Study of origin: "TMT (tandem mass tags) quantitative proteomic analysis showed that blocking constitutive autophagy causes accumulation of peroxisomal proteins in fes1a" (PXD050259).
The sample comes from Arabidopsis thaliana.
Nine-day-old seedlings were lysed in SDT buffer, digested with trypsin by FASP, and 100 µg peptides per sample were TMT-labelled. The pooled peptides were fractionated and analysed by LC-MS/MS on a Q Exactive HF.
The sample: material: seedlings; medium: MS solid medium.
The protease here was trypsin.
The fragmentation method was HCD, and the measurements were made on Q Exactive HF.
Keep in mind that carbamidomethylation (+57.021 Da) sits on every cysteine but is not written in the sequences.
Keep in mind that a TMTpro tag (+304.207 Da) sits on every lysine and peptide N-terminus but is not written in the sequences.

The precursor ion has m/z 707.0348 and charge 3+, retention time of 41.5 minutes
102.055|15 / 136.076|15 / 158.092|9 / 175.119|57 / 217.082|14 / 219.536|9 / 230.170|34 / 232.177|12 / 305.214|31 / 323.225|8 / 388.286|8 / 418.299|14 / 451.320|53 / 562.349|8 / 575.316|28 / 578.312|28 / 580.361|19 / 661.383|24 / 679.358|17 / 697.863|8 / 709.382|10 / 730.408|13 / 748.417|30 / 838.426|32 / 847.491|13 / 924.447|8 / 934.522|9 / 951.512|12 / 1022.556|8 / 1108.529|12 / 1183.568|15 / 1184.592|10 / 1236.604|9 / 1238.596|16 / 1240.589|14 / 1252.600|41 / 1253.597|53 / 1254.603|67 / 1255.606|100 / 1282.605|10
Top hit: LQDSVSEQSNM[Oxidation]EK
Estimated confidence: 0.99
Runners-up: -
Molecular formula: C75[13C]14H149N19[15N]4O33S
Calculated mass: 2118.0760 Da
Error: +3.1 ppm
Bond coverage: 7 of 12
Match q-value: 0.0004
Measured neutral mass: 2118.083 Da
Peaks accounted for: 102.055 [imm E], 305.214 [tag ion], 418.299 [b1], 451.320 [y1], 562.349 [y2-18], 580.361 [y2], 661.383 [b3], 709.382 [y3-18], 730.408 [b4-18], 748.417 [b4], 847.491 [b5], 934.522 [b6], 1254.603 [y8-18], 1255.606 [y8-18+i]